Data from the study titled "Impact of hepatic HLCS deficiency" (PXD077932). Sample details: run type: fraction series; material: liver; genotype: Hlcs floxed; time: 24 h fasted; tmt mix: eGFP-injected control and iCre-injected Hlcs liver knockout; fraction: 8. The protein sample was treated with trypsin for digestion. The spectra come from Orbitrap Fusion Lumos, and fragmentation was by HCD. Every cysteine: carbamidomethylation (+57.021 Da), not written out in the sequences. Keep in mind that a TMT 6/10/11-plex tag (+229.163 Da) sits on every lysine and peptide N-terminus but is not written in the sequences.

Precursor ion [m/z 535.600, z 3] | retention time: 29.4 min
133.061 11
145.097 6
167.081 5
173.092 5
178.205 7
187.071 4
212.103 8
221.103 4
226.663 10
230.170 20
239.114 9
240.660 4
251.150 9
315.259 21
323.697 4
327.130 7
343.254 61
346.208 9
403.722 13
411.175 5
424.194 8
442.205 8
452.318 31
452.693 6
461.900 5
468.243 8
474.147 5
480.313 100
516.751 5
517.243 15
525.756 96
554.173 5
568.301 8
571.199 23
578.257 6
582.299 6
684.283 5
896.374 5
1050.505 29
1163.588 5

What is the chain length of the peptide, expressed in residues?
12 residues long.

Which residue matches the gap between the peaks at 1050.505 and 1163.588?
The gap amounts to 113.083; the matching residue is leucine or isoleucine (L/I) at residue mass 113.084.

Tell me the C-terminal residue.
Asparagine (N)

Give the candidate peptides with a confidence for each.
LHPNDEDIHTAN (prob. 99%)

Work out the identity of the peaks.
y1	133.06
y4	442.21
b1	343.25
b2	480.31
b2(2+)	240.66
b4(2+)	346.21
b5(2+)	403.72
b6(2+)	468.24
b7	1050.51
b7(2+)	525.76
b8	1163.59
b8(2+)	582.30
y2-17	187.07
y4-18	424.19
y8-18	896.37
b7-18(2+)	516.75
b7-17(2+)	517.24
a1	315.26
a2	452.32
TA-28 internal	145.10
TA internal	173.09
PN internal	212.10
HT-18 internal	221.10
HT internal	239.11
IH internal	251.15
PND internal	327.13
NDED internal	474.15
PNDED internal	571.20
PNDEDI internal	684.28
tag ion	230.17

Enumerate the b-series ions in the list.
b1, b2, b4, b5, b6, b7 and b8.

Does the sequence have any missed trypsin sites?
No.

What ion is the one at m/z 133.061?
The signal at m/z 133.061 is annotated y1: the last residue (N), charge 1+.

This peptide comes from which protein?
Argininosuccinate lyase (Asl, Q91YI0), residues 81 to 92.